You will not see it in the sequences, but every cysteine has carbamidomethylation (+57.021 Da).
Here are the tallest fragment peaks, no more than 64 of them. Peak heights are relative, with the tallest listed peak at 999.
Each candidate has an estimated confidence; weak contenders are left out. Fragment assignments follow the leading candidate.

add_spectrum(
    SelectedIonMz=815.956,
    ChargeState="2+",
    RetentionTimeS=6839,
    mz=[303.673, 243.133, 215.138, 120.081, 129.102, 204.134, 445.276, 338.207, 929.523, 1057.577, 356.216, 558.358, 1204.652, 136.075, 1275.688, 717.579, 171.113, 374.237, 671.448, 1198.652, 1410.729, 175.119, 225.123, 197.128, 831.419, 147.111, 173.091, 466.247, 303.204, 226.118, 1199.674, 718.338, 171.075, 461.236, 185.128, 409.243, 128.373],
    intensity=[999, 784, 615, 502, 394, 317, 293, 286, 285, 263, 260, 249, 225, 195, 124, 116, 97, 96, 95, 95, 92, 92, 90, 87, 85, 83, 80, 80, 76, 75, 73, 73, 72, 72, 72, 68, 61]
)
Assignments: F immonium at 120.081; y1-H2O at 129.102; y1 at 147.111; int AV at 171.113; int IA at 185.128; y2 at 204.134; a2 at 215.138; b2-H2O at 225.123; b2 at 243.133; y3 at 303.204; b3-H2O at 338.207; b3 at 356.216; y4 at 374.237; b4-H2O at 409.243; y5 at 445.276; y6 at 558.358; y7 at 671.448; b7 at 831.419; y9 at 929.523; y10 at 1057.577; y11 at 1204.652; y12 at 1275.688; b13-NH3 at 1410.729
Best candidate: ELIAFQEEIIAAVGK
Conf.: firm
Molecular formula: C75H123N17O23; Intensity explained: 72%; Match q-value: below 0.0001; From protein: Polyribonucleotide nucleotidyltransferase (pnp, Q8DWB2); Location: 212-226; Protein's organism: Streptococcus mutans; Observed mass: 1629.897 Da; Residues whose order the peaks leave open: E1-L2

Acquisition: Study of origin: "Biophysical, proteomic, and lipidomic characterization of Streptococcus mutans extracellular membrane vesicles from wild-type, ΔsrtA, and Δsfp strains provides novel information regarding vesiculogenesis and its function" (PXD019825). Biological source: Streptococcus mutans serotype C. Conditions of this sample: material: cytoplasmic membrane; medium: Terleckyj defined medium; genotype: wild type. Protease: trypsin. The data come from Q Exactive HF.